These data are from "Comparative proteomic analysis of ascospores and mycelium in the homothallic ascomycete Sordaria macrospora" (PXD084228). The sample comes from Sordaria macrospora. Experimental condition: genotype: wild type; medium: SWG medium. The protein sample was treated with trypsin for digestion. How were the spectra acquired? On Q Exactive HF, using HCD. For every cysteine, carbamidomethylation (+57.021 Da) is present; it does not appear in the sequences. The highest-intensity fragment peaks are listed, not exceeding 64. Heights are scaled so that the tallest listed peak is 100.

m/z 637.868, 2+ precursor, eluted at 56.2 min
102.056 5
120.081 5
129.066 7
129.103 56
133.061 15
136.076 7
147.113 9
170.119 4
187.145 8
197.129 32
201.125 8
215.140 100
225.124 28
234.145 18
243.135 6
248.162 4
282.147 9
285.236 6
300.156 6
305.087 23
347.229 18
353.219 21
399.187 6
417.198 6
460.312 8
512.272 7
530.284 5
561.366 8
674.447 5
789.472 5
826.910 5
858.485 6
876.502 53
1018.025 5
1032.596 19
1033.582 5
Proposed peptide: EIGVSDLTLLSK
Probability: 0.99
Theoretical neutral mass: 1273.7129 Da
Backbone bonds with an ion: 10 of 11
From protein: Myosin-1 (SMACR_05008, A0A8S8ZZM2)
Residues: 40-51
Taxon: Sordaria macrospora
Interpreted peaks: a1 = 102.056; y1-H2O = 129.103; y1 = 147.113; int. LS = 201.125; a2 = 215.140; b2-H2O = 225.124; y2 = 234.145; b2 = 243.135; b3-H2O = 282.147; b3 = 300.156; y3 = 347.229; int. SDLT = 417.198; y4 = 460.312; y5 = 561.366; y6 = 674.447; y7 = 789.472; y8 = 876.502; y10 = 1032.596